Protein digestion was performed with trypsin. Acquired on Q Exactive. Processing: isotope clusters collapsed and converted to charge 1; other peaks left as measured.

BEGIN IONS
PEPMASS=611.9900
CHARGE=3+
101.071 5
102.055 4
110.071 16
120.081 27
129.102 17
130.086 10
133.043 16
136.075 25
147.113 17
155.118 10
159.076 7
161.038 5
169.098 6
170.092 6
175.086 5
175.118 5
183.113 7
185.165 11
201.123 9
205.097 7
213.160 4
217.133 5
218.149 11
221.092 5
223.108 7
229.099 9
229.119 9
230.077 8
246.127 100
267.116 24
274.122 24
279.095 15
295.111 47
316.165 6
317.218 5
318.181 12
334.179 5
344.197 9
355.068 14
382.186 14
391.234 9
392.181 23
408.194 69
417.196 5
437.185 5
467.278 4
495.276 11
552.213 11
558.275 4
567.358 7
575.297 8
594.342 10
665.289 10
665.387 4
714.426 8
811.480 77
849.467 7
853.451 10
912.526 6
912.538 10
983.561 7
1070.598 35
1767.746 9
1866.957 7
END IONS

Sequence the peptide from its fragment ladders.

Charge 3+ and m/z 611.9900 put the neutral mass of the precursor at 1832.948 Da.

With water plus a proton (19.018) as the starting point, the y ladder from the C-terminus reads:
y1 147.113: +128.095 = K
y2 218.149: +71.036 = A
y3 317.218: +99.069 = V
y5 567.358: +250.140 = a gap, perhaps H + L/I
y6 714.426: +147.068 = F
y7 811.480: +97.054 = P
y8 912.526: +101.046 = T
y9 983.561: +71.035 = A
y10 1070.598: +87.037 = S
From the last y ion to the intact peptide (MH+): 763.36 = a gap (residues unknown)

b series from the N-terminal end, starting value H+ (1.007):
b2 274.122: +273.115 = a gap, perhaps C(+57.02) + L/I, or S + W
b3 437.185: +163.063 = Y
b4 552.213: +115.028 = D
b5 665.289: +113.076 = L/I

The complement of y 1070.598 lies 99.08 from b 665.289: V

That gives <gap 273.115>YDLVSATPF<gap 250.140>VAK; these steps do not settle the rest. I and L are not distinguished.

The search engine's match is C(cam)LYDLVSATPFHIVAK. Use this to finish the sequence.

- C(cam)L: calculated 273.115, observed 273.115
- HI: calculated 250.143, observed 250.140
Peptide mass: 1832.949 Da (calculated).

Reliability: 99%
Ion assignments: immonium H = 110.071; immonium F = 120.081; y1-H2O = 129.102; y1-NH3 = 130.086; a1 = 133.043; immonium Y = 136.075; y1 = 147.113; int. SA = 159.076; int. LV-CO = 185.165; y2-NH3 = 201.123; int. LV = 213.160; y2 = 218.149; int. DL = 229.119; a2 = 246.127; b2 = 274.122; int. YD = 279.095; y3 = 317.218; int. PFH = 382.186; int. LYD = 392.181; b3 = 437.185; b4 = 552.213; y5 = 567.358; int. PFHIV = 594.342; b5 = 665.289; y6 = 714.426; y7 = 811.480; y8 = 912.526; y9 = 983.561; y10 = 1070.598